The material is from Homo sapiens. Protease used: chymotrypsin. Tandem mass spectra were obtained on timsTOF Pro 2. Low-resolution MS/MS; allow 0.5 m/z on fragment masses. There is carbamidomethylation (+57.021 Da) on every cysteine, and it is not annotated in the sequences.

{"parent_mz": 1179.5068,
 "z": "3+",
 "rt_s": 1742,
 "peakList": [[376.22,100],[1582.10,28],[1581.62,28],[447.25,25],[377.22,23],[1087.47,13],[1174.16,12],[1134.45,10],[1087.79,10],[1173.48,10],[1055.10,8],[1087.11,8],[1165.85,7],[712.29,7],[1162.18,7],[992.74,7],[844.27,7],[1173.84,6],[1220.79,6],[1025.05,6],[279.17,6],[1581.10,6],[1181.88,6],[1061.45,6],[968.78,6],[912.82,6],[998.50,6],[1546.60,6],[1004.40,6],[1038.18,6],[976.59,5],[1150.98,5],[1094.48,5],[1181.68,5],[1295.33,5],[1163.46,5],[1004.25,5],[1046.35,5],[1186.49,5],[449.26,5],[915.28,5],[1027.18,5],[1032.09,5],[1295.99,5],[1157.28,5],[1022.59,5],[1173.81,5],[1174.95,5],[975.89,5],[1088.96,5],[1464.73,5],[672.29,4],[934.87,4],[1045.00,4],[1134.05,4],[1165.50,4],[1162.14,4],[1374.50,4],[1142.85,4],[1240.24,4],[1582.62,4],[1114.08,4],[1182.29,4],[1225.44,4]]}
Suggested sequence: SIMDKEEWDPEEGEGGYHGDEGAAGTITQAPPY (0.90)
PTMs: none
Calculated monoisotopic mass: 3535.4998 Da
Matched intensity: 39%
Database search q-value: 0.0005
Taxon: Homo sapiens
Peak identities:
- y2, 279.17
- y3, 376.22
- y3 13C, 377.22
- y4 or b4, 447.25
- b9, 1134.45
- prec-H2O(3+), 1173.48
- b26(2+), 1374.50
- b13, 1546.60
- b30(2+), 1581.62